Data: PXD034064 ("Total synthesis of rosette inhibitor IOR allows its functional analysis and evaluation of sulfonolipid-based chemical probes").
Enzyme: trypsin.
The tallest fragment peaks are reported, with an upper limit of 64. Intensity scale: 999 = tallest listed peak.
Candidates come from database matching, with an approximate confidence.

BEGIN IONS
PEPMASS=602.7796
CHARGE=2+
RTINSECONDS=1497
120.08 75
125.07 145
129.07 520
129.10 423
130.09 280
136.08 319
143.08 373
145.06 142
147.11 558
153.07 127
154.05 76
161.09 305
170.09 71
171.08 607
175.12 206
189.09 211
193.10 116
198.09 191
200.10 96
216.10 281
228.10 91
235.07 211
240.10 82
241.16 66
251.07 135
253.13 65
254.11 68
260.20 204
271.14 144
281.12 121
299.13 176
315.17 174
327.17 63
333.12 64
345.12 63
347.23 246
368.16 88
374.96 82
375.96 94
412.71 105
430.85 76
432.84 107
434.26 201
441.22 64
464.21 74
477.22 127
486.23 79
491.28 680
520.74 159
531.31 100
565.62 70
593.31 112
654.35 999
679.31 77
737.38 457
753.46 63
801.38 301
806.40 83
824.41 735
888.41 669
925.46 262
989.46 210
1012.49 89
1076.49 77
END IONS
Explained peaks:
* 147.11 = y1
* 260.20 = y2
* 347.23 = y3
* 434.26 = y4
* 491.28 = y5
* 654.35 = y6
* 801.38 = y7
* 888.41 = y8
* 989.46 = y9
* 1076.49 = y10
* 129.07 = b2
* 216.10 = b3
* 129.10 = y1-18
* 130.09 = y1-17
* 737.38 = y7-64
* 824.41 = y8-64
* 925.46 = y9-64
* 486.23 = y9-18^2+
* 1012.49 = y10-64
* 198.09 = b3-18
* 299.13 = b4-18
* 145.06 = GS internal
* 161.09 = ST-28 internal
* 171.08 = ST-18 internal
* 189.09 = ST internal
* 235.07 = SM[+15.9949] internal
* 136.08 = imm Y
Putative IDs:
1. AGSTSM[+15.9949]YGSSLK [99%]
Formula: C49H81N13O20S
Calculated mass: 1203.5442 Da
Mass error: +0.4 ppm
Bond coverage: 10 of 11
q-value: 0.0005
Measured neutral mass: 1203.545 Da